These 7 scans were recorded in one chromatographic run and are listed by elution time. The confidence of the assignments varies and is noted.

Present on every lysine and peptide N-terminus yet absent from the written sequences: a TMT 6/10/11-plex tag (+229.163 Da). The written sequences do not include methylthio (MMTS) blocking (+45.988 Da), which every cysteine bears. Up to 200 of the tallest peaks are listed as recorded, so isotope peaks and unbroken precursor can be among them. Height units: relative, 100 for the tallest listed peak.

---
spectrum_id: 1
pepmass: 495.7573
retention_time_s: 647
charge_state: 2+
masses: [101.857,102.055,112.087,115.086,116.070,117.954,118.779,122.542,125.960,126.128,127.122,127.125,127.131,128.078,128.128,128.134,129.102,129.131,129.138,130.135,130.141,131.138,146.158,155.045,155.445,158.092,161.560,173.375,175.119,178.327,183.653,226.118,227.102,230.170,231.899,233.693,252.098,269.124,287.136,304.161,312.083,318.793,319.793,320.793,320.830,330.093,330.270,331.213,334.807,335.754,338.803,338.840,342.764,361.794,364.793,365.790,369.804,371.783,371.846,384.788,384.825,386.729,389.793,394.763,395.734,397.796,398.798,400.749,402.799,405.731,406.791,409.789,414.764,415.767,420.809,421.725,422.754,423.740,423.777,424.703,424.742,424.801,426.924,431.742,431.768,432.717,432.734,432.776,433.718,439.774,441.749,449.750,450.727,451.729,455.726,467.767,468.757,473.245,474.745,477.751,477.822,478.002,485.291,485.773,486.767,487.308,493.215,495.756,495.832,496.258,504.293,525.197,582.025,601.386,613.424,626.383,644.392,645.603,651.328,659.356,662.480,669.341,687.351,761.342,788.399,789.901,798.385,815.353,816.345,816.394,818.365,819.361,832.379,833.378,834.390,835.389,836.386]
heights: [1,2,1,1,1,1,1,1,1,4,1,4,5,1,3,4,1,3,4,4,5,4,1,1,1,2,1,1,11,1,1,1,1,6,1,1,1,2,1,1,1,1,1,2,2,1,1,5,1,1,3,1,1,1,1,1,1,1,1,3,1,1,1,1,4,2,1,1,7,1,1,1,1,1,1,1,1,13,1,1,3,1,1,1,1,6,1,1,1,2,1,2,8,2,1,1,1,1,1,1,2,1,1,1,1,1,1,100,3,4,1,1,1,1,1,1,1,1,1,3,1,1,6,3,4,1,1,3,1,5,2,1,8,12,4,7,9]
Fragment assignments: nothing assigned
Top hit: unassigned

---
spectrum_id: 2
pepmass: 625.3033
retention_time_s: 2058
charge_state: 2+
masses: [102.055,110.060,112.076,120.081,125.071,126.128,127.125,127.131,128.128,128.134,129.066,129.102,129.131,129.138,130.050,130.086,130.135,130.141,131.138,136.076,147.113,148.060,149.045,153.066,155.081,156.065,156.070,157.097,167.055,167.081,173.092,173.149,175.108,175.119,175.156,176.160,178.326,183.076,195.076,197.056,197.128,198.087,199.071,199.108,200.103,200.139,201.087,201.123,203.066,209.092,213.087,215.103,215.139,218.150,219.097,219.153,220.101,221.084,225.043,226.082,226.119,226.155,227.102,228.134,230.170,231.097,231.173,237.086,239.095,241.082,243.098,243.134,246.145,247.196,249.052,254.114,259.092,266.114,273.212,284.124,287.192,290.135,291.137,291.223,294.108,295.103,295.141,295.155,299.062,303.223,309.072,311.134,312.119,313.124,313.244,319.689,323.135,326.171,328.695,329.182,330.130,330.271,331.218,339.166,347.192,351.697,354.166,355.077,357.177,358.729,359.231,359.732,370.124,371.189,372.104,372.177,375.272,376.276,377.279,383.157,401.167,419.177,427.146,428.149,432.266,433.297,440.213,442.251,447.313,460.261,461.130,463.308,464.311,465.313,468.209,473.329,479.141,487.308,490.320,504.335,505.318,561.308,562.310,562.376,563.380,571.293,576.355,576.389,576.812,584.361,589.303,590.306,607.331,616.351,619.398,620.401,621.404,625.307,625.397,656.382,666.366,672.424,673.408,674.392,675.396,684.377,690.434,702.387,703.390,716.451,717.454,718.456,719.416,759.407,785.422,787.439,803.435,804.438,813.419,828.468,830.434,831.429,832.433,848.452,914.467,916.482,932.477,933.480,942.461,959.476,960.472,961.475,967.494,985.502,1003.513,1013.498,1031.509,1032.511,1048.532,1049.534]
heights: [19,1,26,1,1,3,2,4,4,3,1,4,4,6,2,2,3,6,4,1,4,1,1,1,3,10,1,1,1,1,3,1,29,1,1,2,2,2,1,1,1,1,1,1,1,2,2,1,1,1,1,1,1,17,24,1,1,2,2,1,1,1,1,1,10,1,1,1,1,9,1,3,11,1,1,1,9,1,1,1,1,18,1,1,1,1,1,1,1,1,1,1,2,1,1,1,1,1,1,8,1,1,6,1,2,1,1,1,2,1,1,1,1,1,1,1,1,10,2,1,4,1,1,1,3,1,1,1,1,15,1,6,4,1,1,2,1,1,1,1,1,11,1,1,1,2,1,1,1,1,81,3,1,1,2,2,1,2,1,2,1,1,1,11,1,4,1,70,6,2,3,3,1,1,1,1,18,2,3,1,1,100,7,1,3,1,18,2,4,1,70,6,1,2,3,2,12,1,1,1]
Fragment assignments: nothing assigned
Top hit: unassigned

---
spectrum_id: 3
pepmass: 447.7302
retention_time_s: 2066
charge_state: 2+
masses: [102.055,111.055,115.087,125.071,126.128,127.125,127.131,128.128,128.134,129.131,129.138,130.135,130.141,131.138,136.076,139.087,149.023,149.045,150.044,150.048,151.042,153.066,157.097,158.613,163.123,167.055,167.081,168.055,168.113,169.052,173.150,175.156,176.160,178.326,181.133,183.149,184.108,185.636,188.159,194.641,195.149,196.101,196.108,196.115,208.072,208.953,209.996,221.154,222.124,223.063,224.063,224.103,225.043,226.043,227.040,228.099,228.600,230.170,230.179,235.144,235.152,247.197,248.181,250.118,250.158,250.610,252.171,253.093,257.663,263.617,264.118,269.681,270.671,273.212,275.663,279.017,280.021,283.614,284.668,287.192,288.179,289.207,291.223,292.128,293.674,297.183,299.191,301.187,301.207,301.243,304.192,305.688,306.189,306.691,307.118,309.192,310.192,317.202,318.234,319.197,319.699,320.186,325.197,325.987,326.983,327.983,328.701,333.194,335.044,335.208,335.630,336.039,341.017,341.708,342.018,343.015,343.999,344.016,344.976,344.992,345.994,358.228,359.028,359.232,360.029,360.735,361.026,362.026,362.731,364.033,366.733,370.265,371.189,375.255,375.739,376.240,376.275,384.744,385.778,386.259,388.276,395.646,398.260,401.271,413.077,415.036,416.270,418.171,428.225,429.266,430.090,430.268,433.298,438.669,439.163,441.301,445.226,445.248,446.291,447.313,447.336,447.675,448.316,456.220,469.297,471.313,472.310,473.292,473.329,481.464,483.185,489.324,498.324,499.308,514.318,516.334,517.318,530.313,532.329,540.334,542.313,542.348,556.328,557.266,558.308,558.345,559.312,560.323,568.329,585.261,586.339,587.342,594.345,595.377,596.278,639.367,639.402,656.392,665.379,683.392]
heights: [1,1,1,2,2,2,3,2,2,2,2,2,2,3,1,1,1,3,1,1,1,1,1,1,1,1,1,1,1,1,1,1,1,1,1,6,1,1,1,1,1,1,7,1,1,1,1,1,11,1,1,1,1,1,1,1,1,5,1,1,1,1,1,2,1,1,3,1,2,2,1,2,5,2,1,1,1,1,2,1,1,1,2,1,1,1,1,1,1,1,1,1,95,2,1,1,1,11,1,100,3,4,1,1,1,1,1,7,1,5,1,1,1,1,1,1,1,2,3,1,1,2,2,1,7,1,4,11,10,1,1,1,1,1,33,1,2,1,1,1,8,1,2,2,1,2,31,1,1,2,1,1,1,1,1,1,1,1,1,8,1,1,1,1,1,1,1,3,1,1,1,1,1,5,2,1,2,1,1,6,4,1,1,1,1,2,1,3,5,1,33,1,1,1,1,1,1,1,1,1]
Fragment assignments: nothing assigned
Top hit: unassigned

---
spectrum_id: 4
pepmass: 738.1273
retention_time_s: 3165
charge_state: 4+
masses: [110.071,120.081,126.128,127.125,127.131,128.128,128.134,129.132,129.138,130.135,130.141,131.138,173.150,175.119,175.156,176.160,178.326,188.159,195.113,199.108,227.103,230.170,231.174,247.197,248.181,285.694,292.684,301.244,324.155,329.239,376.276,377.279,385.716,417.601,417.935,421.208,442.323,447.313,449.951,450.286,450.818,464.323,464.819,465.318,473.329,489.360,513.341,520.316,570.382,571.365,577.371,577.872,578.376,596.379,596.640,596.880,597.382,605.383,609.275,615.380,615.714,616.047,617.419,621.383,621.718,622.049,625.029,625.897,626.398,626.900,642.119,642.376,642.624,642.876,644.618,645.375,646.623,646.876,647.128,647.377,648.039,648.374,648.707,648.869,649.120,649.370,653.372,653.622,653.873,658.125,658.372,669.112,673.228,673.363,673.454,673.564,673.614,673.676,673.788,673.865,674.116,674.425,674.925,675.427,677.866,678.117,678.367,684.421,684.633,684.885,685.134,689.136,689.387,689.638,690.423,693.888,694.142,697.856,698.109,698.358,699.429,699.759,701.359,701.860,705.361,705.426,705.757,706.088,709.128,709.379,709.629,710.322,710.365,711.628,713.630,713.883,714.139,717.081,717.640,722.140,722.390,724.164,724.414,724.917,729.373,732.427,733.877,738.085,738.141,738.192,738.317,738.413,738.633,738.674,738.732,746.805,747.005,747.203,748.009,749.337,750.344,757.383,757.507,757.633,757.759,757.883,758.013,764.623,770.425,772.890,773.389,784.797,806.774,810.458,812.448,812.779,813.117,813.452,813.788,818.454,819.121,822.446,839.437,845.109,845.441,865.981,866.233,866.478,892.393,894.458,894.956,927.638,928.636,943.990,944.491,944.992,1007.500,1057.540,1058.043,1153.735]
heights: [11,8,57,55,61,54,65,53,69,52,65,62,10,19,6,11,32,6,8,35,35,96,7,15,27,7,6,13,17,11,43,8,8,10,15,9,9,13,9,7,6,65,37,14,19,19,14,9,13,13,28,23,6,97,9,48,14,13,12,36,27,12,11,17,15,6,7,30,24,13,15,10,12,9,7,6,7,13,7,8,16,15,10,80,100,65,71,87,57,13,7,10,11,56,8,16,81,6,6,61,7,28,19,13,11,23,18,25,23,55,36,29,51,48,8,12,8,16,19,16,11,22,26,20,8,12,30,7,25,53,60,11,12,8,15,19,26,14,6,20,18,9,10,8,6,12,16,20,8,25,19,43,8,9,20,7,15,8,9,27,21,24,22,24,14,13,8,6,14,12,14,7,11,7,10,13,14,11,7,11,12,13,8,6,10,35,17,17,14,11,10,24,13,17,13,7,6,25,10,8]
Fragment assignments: nothing assigned
Top hit: no peptide assigned

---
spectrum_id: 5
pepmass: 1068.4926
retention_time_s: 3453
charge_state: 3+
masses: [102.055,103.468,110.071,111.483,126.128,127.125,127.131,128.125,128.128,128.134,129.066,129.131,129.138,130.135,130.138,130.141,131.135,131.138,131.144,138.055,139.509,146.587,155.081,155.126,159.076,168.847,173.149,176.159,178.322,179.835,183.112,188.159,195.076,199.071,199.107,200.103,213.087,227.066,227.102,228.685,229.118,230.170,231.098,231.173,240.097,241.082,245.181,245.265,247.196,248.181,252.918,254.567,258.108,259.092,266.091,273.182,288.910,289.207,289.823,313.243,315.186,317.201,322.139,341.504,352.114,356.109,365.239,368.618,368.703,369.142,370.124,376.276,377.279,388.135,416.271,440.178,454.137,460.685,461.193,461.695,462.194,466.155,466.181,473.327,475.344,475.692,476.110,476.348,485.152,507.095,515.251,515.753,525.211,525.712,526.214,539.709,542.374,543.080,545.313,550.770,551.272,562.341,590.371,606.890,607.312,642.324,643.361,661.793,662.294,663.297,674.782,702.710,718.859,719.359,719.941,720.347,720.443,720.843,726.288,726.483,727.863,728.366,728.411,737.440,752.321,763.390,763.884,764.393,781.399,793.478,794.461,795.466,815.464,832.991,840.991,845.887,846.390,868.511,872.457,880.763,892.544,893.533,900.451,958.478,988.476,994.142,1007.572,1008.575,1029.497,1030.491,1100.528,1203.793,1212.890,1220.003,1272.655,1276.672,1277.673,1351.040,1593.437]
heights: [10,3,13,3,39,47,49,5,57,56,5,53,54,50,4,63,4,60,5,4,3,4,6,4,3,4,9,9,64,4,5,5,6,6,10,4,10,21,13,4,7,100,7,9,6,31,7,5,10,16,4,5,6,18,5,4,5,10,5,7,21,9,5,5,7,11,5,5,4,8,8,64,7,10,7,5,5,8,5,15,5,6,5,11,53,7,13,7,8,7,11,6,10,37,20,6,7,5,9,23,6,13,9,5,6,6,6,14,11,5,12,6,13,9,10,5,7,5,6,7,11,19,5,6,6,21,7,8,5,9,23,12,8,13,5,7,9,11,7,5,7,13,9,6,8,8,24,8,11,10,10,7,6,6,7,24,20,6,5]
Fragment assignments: nothing assigned
Top hit: unidentified

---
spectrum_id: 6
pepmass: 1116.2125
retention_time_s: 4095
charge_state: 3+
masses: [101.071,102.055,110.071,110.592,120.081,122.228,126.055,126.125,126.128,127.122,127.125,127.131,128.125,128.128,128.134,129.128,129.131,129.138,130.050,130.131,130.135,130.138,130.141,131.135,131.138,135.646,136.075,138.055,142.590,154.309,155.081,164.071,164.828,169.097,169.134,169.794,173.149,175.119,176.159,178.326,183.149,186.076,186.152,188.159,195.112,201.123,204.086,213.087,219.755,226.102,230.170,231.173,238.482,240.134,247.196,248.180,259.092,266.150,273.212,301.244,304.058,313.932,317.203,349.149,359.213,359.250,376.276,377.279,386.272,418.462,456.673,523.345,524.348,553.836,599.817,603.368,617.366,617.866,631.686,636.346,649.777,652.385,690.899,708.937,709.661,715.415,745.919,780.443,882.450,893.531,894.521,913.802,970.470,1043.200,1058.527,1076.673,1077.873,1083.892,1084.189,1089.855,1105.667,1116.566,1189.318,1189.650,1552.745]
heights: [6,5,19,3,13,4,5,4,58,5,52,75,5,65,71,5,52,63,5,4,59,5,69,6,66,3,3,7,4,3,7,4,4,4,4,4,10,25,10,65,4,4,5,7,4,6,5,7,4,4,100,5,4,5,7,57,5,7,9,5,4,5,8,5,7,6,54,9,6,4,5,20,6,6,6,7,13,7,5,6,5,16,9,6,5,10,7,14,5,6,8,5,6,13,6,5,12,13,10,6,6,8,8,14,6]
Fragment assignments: nothing assigned
Top hit: unassigned

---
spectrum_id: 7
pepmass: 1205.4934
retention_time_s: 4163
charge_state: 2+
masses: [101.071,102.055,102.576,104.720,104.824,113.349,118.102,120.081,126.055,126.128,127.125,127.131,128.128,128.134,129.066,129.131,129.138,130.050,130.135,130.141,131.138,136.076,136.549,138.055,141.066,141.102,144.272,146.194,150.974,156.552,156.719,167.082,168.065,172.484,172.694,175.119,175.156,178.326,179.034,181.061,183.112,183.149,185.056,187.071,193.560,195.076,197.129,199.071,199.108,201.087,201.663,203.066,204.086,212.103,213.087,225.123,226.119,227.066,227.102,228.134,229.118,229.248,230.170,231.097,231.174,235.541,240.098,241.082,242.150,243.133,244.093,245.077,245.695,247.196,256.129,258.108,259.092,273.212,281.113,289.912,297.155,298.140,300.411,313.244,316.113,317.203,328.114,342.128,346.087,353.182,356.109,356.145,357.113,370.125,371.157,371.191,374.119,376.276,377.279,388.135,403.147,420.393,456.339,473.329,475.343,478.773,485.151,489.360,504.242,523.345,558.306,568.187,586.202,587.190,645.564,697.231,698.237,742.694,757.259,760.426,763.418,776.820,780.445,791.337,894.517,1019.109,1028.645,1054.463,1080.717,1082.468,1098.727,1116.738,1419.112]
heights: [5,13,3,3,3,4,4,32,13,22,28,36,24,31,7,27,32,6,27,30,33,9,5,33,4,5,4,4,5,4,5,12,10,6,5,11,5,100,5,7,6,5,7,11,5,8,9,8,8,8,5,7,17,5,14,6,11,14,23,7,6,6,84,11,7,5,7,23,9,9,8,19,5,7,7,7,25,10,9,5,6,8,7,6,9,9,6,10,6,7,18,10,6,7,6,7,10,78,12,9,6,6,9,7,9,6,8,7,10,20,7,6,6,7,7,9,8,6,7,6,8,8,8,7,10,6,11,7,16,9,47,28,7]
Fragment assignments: nothing assigned
Top hit: not identified

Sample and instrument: Source organism: Mus musculus. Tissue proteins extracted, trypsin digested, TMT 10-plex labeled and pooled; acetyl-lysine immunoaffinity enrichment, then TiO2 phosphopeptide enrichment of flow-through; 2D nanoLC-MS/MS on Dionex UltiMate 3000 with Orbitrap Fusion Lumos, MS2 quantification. Recorded for this sample: strain: C57BL/6J; material: quadriceps muscle; extract: TiO2 phosphopeptide enrichment (acetyl-lysine flow-through); sex: male; mixed groups: young, aged, aged + Corylin, pooled reference. Proteolytic enzyme: trypsin. Instrument for these spectra: Orbitrap Fusion Lumos.